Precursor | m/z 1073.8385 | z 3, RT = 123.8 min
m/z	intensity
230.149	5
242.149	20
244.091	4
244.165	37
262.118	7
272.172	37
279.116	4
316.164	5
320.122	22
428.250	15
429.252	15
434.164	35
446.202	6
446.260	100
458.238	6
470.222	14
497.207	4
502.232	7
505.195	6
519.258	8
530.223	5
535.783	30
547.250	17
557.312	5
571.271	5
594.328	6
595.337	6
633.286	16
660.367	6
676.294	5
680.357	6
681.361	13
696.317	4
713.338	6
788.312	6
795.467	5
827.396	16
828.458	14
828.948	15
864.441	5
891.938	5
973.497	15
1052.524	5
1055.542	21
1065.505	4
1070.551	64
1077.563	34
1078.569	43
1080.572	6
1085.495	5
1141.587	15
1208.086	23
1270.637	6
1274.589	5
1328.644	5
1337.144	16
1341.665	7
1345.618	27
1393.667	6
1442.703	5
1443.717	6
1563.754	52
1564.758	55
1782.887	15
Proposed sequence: DGFNIEEPYEDKPDKTAEAPPSEAMTLPK
Certainty: confident
Formula: C141H215N33O51S; Mass error: -0.9 ppm; Share of listed intensity explained: 39%; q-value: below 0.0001; Protein match: Microtubule-associated protein (MAP2, F6Y384); Position in protein: 364-392; Taxon: Macaca mulatta
Assigned peaks:
230.149	5	n/a
242.149	20	n/a
244.091	4	n/a
244.165	37	y2
262.118	7	n/a
272.172	37	n/a
279.116	4	n/a
316.164	5	n/a
320.122	22	b3
428.250	15	n/a
429.252	15	n/a
434.164	35	b4
446.202	6	n/a
446.260	100	n/a
458.238	6	n/a
470.222	14	int(EDKP)
497.207	4	n/a
502.232	7	n/a
505.195	6	n/a
519.258	8	n/a
530.223	5	b5-NH3
535.783	30	y10++
547.250	17	b5
557.312	5	n/a
571.271	5	n/a
594.328	6	n/a
595.337	6	n/a
633.286	16	int(PYEDK)
660.367	6	y6
676.294	5	b6
680.357	6	n/a
681.361	13	n/a
696.317	4	n/a
713.338	6	y14-NH3++
788.312	6	b7-NH3
795.467	5	n/a
827.396	16	n/a
828.458	14	n/a
828.948	15	n/a
864.441	5	n/a
891.938	5	y17++
973.497	15	y9
1052.524	5	y10-H2O
1055.542	21	n/a
1065.505	4	n/a
1070.551	64	y10
1077.563	34	n/a
1078.569	43	n/a
1080.572	6	n/a
1085.495	5	n/a
1141.587	15	y11
1208.086	23	y22++
1270.637	6	y12
1274.589	5	n/a
1328.644	5	n/a
1337.144	16	y24++
1341.665	7	y13
1345.618	27	n/a
1393.667	6	y25++
1442.703	5	y14
1443.717	6	y14 13C
1563.754	52	n/a
1564.758	55	n/a
1782.887	15	y17

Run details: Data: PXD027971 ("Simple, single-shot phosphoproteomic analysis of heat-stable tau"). The study covers Macaca mulatta and Rattus norvegicus. Sample details: material: dorsolateral prefrontal cortex; time: 25.3 years of age; age group: aged; extract: heat-stable fraction, total lysate (unenriched). Proteolysis: trypsin. Instrument = Q Exactive.